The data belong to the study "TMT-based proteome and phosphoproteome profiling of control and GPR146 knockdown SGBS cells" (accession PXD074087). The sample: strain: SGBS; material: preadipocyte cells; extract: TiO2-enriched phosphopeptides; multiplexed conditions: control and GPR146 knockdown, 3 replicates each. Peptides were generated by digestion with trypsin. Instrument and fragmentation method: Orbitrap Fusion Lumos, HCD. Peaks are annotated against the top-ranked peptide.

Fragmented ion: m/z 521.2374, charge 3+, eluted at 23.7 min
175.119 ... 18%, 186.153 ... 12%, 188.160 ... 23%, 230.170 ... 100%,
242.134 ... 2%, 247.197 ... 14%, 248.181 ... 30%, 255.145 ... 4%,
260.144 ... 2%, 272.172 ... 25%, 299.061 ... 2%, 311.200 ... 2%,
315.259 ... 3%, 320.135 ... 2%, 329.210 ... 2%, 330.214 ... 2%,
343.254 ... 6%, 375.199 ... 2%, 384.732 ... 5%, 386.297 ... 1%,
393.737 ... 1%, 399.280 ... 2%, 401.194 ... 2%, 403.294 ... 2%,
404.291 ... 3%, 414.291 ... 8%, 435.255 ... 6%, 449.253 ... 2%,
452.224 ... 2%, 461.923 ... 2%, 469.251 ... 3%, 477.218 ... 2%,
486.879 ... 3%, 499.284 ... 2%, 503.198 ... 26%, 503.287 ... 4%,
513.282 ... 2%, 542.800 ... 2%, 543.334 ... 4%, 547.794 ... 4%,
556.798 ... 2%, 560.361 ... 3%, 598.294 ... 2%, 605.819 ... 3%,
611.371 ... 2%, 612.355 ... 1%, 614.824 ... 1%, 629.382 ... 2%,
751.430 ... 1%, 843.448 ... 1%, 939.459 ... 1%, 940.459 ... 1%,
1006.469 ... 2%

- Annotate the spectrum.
  175.12,y1+ +R
272.17,y2+ +P
343.25,b1+ +[TMT6plex]-L
414.29,b2+ +A
543.33,b3+ +E
255.15,y2-NH3+
469.25,y4-H3PO4+
598.29,y5-H3PO4+
612.36,b4-H3PO4+
384.73,b5-H3PO4++
449.25,b6-H3PO4++
513.28,b7-H3PO4++
315.26,a1+
386.30,a2+
230.17,cleaved tag

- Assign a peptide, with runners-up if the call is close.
  [TMT6plex]-LAES[Phospho]REQS[Phospho]PR
ID confidence: 99%

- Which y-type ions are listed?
  y1 and y2.

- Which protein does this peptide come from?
  Phostensin (PPP1R18, Q6NYC8), residues 206 to 215.

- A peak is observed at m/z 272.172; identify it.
  The peak at m/z 272.172 is the ion y2+, which here means the last 2 residues (PR), charge 1+.

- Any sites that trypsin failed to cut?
  Count: 1. Location: after R5.